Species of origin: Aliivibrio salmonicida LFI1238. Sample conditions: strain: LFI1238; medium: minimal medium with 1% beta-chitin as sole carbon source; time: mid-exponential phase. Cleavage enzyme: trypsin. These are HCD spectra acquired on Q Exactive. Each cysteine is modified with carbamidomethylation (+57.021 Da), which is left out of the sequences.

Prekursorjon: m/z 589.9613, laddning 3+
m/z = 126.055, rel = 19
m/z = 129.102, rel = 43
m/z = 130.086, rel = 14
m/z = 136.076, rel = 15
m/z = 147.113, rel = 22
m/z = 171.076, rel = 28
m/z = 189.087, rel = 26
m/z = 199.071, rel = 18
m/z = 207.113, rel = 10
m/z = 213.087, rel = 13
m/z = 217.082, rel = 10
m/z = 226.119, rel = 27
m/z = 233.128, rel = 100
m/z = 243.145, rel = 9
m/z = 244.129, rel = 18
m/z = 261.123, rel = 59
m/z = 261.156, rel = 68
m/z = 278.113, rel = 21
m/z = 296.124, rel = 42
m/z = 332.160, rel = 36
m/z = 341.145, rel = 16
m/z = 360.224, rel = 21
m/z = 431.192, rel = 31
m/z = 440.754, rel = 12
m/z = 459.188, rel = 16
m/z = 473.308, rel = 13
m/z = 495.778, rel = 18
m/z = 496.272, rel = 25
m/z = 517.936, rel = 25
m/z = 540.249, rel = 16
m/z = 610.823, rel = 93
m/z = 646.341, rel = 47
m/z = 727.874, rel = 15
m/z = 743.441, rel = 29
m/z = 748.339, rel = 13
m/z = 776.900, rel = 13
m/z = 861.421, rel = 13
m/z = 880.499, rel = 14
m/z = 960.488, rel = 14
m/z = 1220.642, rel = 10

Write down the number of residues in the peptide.
Residue count: 16.

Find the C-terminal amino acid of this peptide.
K, lysine.

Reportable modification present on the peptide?
No, none to report.

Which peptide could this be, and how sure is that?
ESPYAPDQHGNVLVNK (very strong, 99%)

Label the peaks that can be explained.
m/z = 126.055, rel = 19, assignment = unknown
m/z = 129.102, rel = 43, assignment = y1-H2O
m/z = 130.086, rel = 14, assignment = y1-NH3
m/z = 136.076, rel = 15, assignment = Y immonium
m/z = 147.113, rel = 22, assignment = y1
m/z = 171.076, rel = 28, assignment = unknown
m/z = 189.087, rel = 26, assignment = a2
m/z = 199.071, rel = 18, assignment = b2-H2O
m/z = 207.113, rel = 10, assignment = unknown
m/z = 213.087, rel = 13, assignment = int(PD)
m/z = 217.082, rel = 10, assignment = b2
m/z = 226.119, rel = 27, assignment = unknown
m/z = 233.128, rel = 100, assignment = int(PY-CO)
m/z = 243.145, rel = 9, assignment = y2-H2O
m/z = 244.129, rel = 18, assignment = y2-NH3
m/z = 261.123, rel = 59, assignment = int(PY)
m/z = 261.156, rel = 68, assignment = y2
m/z = 278.113, rel = 21, assignment = unknown
m/z = 296.124, rel = 42, assignment = b3-H2O
m/z = 332.160, rel = 36, assignment = int(PYA)
m/z = 341.145, rel = 16, assignment = int(PDQ)
m/z = 360.224, rel = 21, assignment = y3
m/z = 431.192, rel = 31, assignment = unknown
m/z = 440.754, rel = 12, assignment = y8++
m/z = 459.188, rel = 16, assignment = b4-H2O
m/z = 473.308, rel = 13, assignment = y4
m/z = 495.778, rel = 18, assignment = unknown
m/z = 496.272, rel = 25, assignment = y9-NH3++
m/z = 517.936, rel = 25, assignment = y14+++
m/z = 540.249, rel = 16, assignment = unknown
m/z = 610.823, rel = 93, assignment = y11++
m/z = 646.341, rel = 47, assignment = y12++
m/z = 727.874, rel = 15, assignment = y13++
m/z = 743.441, rel = 29, assignment = y7
m/z = 748.339, rel = 13, assignment = unknown
m/z = 776.900, rel = 13, assignment = unknown
m/z = 861.421, rel = 13, assignment = unknown
m/z = 880.499, rel = 14, assignment = y8
m/z = 960.488, rel = 14, assignment = unknown
m/z = 1220.642, rel = 10, assignment = y11